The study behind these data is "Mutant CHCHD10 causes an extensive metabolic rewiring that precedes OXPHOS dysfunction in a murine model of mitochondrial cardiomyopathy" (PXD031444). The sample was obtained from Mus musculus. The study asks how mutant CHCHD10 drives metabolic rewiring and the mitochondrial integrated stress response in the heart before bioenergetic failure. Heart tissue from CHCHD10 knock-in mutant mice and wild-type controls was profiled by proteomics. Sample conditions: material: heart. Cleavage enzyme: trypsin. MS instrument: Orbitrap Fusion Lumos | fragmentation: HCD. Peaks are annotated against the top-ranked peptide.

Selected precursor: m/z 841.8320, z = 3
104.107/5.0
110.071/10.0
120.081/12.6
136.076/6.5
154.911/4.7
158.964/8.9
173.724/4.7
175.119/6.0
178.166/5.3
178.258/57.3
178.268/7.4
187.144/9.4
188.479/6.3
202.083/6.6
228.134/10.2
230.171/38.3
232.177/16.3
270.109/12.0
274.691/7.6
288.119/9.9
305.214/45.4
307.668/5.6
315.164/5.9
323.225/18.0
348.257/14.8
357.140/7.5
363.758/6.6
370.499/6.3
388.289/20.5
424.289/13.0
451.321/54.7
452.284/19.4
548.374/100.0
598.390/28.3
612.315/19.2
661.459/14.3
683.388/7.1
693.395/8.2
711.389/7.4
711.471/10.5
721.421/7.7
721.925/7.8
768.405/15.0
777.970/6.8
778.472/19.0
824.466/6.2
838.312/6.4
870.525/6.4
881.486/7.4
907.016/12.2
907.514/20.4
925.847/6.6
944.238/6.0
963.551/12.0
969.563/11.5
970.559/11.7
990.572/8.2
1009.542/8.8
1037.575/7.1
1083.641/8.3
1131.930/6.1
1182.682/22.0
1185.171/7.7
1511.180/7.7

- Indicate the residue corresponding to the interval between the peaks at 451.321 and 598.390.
  Gap 147.069: phenylalanine (F), residue mass 147.068.

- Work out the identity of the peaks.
  immonium F (120.081); cleaved tag (305.214); a1 (424.289); y1 (451.321); b1 (452.284); y2 (598.390); b2 (612.315); a3 (683.388); b3 (711.389); y3 (711.471); b7++ (721.421); b7++ 13C (721.925); b4 (768.405); b8++ (777.970); b5 (881.486); b10++ (907.016); b10++ 13C (907.514); b11++ (963.551); y5 (969.563); y5 13C (970.559); b6 (1009.542)

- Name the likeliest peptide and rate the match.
  * [TMTpro]-FC[Carbamidomethyl]VGLQK[TMTpro]IEEIFK[TMTpro] [confident]

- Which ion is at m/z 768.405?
  m/z: 768.405 | Ion: b4 | Description: the first 4 residues (FCVG), charge 1+